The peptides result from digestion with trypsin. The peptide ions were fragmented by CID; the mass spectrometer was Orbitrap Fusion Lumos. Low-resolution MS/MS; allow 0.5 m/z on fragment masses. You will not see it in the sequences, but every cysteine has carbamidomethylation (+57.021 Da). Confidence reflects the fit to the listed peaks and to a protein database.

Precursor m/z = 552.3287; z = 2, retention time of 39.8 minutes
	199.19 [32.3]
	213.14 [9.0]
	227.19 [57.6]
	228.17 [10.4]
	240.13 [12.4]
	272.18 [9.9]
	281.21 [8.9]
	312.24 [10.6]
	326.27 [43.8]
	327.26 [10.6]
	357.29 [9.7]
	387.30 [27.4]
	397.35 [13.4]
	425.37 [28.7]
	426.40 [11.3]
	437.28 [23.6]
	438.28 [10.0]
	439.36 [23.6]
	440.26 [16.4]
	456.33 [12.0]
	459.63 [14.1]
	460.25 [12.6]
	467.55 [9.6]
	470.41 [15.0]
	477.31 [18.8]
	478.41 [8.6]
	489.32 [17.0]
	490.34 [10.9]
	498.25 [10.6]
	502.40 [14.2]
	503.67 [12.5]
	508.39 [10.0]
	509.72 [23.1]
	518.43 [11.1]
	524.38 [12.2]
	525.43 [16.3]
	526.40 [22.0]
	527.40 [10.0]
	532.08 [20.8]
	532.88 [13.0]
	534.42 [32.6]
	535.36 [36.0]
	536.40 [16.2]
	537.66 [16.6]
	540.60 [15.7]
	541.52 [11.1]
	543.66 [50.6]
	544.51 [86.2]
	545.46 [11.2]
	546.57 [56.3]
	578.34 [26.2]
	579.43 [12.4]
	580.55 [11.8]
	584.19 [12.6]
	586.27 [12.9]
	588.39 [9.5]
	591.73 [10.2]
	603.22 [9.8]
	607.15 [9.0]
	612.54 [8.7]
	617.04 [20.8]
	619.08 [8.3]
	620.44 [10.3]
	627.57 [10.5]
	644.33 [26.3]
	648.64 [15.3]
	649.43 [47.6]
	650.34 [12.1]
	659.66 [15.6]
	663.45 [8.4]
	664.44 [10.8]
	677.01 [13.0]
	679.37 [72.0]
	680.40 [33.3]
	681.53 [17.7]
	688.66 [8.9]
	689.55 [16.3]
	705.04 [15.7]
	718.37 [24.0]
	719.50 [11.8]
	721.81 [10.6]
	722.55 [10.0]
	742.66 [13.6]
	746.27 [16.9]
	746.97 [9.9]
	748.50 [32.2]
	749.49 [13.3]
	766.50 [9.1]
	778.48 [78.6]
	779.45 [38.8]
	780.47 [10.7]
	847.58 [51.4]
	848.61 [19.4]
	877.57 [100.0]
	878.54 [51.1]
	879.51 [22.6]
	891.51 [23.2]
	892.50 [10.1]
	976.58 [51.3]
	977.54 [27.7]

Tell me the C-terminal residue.
Lysine, written K.

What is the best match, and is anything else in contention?
LLVVTTMQAK - 99%

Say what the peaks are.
{"a2": 199.19, "b2": 227.19, "b3": 326.27, "a4": 397.35, "b4": 425.37, "b4 isotope": 426.40, "y4-NH3": 460.25, "y4": 477.31, "b5-H2O": 508.39, "b5": 526.40, "b5 isotope": 527.40, "parent-H2O++": 543.66, "y5": 578.34, "y5 isotope": 579.43, "y6": 679.37, "y6 isotope": 680.40, "y7": 778.48, "y7 isotope": 779.45, "y8": 877.57, "y8 isotope": 878.54}